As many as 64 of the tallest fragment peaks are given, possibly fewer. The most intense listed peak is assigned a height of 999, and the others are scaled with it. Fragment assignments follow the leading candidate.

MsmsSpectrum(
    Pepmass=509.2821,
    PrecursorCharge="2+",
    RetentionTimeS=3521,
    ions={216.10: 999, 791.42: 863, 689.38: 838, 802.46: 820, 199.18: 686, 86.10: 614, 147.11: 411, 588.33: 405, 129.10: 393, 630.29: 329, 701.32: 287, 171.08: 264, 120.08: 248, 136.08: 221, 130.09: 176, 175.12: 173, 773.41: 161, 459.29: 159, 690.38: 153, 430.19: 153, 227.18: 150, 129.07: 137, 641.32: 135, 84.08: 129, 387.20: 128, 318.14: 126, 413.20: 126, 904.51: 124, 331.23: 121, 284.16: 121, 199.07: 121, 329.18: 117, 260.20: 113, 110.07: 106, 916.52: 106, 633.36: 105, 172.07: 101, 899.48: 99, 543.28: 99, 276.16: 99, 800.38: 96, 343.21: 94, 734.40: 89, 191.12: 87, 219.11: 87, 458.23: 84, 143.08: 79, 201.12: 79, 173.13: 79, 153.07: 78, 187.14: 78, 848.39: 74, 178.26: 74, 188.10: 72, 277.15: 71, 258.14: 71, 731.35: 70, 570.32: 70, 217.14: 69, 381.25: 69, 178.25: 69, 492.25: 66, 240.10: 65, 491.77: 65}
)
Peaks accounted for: 147.11 (y1 +K), 260.20 (y2 +I), 331.23 (y3 +A), 459.29 (y4 +Q), 588.33 (y5 +E), 689.38 (y6 +T), 802.46 (y7 +L), 216.10 (b2 +TN), 329.18 (b3 +L), 129.10 (y1-H2O), 130.09 (y1-NH3), 570.32 (y5-H2O), 899.48 (y8-NH3), 199.07 (b2-NH3), 413.20 (b4-NH3), 188.10 (a2), 430.19 (internal-TEQA), 84.08 (Imm-K-NH3), 86.10 (Imm-L/I)
Candidates:
- TNLTEQAIK, probability 0.99
Modified residues: none; Calculated monoisotopic mass: 1016.5502 Da; Error: -0.6 ppm; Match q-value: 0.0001; Order not shown by the fragments: T1-N2

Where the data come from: Yeast (Saccharomyces cerevisiae) strains expressing HA-tagged Tom40 or a Tom40-18 variant were compared with a pdr5-deletion strain carrying the empty p426-ADH vector, four replicates each. The design likely probes proteins associated with the mitochondrial outer membrane translocase Tom40. The digesting enzyme was trypsin. The data were collected using HCD fragmentation.